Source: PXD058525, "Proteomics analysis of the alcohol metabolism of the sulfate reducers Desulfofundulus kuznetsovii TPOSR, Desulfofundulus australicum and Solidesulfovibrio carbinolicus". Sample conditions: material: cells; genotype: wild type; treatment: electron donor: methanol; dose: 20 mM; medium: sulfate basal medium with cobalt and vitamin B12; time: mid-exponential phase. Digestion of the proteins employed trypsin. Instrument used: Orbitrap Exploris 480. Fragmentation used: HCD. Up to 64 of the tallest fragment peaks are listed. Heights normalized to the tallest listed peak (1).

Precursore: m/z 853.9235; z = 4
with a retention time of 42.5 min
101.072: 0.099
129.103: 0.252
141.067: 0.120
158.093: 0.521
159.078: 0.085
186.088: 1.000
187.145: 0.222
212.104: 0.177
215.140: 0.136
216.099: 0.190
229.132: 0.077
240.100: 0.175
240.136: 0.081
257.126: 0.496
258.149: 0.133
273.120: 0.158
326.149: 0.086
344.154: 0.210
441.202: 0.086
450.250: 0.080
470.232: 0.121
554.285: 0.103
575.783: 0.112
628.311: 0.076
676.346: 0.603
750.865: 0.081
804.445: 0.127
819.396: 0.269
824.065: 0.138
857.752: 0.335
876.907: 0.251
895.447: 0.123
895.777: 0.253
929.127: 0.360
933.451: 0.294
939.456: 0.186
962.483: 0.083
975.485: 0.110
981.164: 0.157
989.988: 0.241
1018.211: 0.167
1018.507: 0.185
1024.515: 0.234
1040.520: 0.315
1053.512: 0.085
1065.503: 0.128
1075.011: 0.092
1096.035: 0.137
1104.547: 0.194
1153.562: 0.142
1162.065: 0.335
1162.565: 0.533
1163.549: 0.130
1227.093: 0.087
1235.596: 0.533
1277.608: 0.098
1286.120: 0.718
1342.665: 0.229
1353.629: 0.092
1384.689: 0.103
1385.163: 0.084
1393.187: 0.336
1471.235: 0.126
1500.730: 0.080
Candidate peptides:
  NAASQGVTLTFDQTLIDHFAEEGYKPEFGAR (0.99)
Modified residues: none
Formula: C152H226N40O50
Error: +8.1 ppm
Backbone bonds with an ion: 21 of 30
Observed mass: 3411.665 Da
Order not shown by the fragments: N1-A2, G6-V7, F19-E21, G23-Y24, P26-E27, F28-R31
Fragment annotation:
101.072 Q immonium
141.067 internal AS-H2O
158.093 a2
159.078 internal AS
186.088 b2
187.145 internal TL-CO
215.140 internal TL
216.099 internal SQ
229.132 a3
240.100 b3-NH3
240.136 internal GVT-H2O
257.126 b3
258.149 internal GVT
273.120 internal SQG
326.149 b4-H2O
344.154 b4
450.250 y4
628.311 b7
676.346 y6
750.865 y13 2+
804.445 y7
819.396 y14 2+
824.065 y21 3+
857.752 y22 3+
876.907 y15 2+
895.447 y23 3+
895.777 y23 3+ M+1
929.127 y24 3+
933.451 y16 2+
981.164 y26 3+
989.988 y17 2+
1024.515 y9
1040.520 y18 2+
1096.035 y19-NH3 2+
1104.547 y19 2+
1153.562 y10
1162.065 y20 2+
1162.565 y20 2+ M+1
1227.093 y21-NH3 2+
1235.596 y21 2+
1277.608 y22-NH3 2+
1286.120 y22 2+
1342.665 y23 2+
1384.689 y24-NH3 2+
1393.187 y24 2+
1471.235 y26 2+
1500.730 y13